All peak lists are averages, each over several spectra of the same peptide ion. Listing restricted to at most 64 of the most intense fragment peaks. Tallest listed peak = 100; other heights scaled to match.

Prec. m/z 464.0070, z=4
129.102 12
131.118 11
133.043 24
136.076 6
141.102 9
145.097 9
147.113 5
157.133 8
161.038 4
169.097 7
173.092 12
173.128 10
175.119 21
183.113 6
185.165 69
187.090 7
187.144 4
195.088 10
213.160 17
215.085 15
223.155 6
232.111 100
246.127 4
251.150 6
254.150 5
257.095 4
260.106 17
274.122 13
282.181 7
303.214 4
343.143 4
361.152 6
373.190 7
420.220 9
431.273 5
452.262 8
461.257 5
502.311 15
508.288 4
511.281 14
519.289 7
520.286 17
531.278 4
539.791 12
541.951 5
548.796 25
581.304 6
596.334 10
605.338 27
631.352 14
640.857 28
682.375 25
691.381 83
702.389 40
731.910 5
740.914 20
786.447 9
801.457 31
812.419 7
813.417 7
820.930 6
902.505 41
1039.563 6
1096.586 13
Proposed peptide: VLC(cam)VTALGHTVAEAQKR
Probability: 0.99
Formula: C79H137N25O24S
Monoisotopic mass: 1851.9989 Da
Share of listed intensity explained: 80%
Backbone bonds with an ion: 15 of 16
Protein match: Phosphoribosylamine--glycine ligase (purD, P15640)
Protein's organism: Escherichia coli
Fragment ions:
175.12	y(1)
303.21	y(2)
431.27	y(3)
502.31	y(4)
631.35	y(5)
702.39	y(6)
801.46	y(7)
902.51	y(8)
1039.56	y(9)
520.29	y(9)(2+)
1096.59	y(10)
548.80	y(10)(2+)
605.34	y(11)(2+)
640.86	y(12)(2+)
691.38	y(13)(2+)
461.26	y(13)(3+)
740.91	y(14)(2+)
820.93	y(15)(2+)
213.16	b(2)
373.19	b(3)
511.28	y(9)-H2O(2+)
539.79	y(10)-H2O(2+)
596.33	y(11)-H2O(2+)
682.38	y(13)-H2O(2+)
731.91	y(14)-H2O(2+)
812.42	y(15)-NH3(2+)
185.17	a(2)
145.10	int. TA-CO
173.09	int. TA
195.09	int. GH
232.11	int. C(cam)V-CO
246.13	int. LC(cam)-CO
260.11	int. C(cam)V
274.12	int. LC(cam)
343.14	int. C(cam)VT-H2O
361.15	int. C(cam)VT
133.04	imm C(cam)

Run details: Organism: Escherichia coli. Precursors were fragmented using HCD.